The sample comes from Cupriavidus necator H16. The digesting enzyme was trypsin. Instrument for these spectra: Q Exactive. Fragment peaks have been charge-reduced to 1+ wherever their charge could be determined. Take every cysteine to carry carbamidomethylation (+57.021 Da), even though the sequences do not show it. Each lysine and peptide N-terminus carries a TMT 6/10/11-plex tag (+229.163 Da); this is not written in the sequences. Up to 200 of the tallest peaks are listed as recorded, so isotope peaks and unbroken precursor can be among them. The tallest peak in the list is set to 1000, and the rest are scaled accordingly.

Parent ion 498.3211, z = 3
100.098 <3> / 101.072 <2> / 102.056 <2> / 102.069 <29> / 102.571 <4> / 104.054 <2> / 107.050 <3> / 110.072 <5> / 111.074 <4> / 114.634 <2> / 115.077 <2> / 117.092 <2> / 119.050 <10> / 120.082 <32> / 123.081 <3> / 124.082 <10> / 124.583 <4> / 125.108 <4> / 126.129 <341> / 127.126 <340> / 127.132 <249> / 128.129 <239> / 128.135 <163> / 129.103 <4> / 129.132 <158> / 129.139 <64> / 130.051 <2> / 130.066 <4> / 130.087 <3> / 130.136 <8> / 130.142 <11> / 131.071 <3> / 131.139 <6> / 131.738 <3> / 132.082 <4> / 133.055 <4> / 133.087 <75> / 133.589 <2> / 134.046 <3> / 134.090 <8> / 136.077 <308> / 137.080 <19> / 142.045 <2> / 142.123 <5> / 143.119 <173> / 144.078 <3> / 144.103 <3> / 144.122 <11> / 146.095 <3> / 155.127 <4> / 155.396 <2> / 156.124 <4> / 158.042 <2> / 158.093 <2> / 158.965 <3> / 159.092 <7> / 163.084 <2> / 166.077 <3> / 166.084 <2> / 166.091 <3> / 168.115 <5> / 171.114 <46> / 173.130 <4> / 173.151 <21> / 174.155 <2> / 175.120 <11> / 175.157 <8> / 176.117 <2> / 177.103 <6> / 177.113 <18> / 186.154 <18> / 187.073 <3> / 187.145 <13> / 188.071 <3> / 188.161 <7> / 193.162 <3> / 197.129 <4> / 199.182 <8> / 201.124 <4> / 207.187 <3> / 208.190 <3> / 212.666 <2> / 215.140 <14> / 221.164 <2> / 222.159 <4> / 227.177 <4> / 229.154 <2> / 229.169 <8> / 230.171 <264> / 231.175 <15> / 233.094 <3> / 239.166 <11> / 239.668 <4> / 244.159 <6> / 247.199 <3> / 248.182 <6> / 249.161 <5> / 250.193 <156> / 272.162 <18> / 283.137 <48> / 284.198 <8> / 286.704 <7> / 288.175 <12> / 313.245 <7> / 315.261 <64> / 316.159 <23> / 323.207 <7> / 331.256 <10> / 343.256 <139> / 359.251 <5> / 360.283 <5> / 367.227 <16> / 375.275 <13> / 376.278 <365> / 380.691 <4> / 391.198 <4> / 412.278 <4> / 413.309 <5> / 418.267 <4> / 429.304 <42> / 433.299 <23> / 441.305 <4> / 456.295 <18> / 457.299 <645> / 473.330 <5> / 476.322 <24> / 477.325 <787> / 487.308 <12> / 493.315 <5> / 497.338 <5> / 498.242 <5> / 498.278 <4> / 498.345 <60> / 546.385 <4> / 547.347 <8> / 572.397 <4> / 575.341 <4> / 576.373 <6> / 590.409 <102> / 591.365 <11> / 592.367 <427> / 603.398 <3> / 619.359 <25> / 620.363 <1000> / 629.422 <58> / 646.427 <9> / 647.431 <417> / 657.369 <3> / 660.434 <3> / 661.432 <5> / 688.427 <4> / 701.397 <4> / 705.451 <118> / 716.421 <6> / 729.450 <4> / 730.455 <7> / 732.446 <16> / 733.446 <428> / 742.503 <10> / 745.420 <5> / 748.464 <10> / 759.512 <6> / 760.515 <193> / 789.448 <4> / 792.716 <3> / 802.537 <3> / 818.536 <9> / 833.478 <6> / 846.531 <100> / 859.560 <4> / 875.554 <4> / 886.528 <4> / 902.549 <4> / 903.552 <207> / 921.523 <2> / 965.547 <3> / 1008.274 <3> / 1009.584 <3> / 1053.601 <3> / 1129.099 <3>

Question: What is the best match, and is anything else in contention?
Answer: LNYILGITK, probability 0.99

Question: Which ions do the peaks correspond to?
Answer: reporter ion = 126.129; reporter ion = 127.126; reporter ion = 127.132; reporter ion = 128.129; reporter ion = 128.135; reporter ion = 129.132; reporter ion = 129.139; reporter ion = 130.136; reporter ion = 130.142; reporter ion = 131.139; imm. Y = 136.077; imm. Y iso1 = 137.080; int(LG-CO) = 143.119; int(LG-CO) iso1 = 144.122; int(LG) = 171.114; int(IT-CO) = 187.145; int(IT-H2O) = 197.129; int(IL-CO) = 199.182; int(IT) = 215.140; int(IL) = 227.177; cleaved tag = 230.171; cleaved tag iso1 = 231.175; y2^2 = 239.166; y2^2 iso1 = 239.668; int(GIT) = 272.162; int(ILG) = 284.198; y3-H2O^2 = 286.704; a1 = 315.261; b1 = 343.256; y1-NH3 = 359.251; y1 = 376.278; int(NYI) = 391.198; a2 = 429.304; b2 = 457.299; y2 = 477.325; y3-H2O = 572.397; y3 = 590.409; a3 = 592.367; b3 = 620.363; y4-H2O = 629.422; y4 = 647.431; a4 = 705.451; b4-NH3 = 716.421; b4 = 733.446; y5-H2O = 742.503; y5 = 760.515; a5 = 818.536; b5 = 846.531; a6 = 875.554; b6-NH3 = 886.528; b6 = 903.552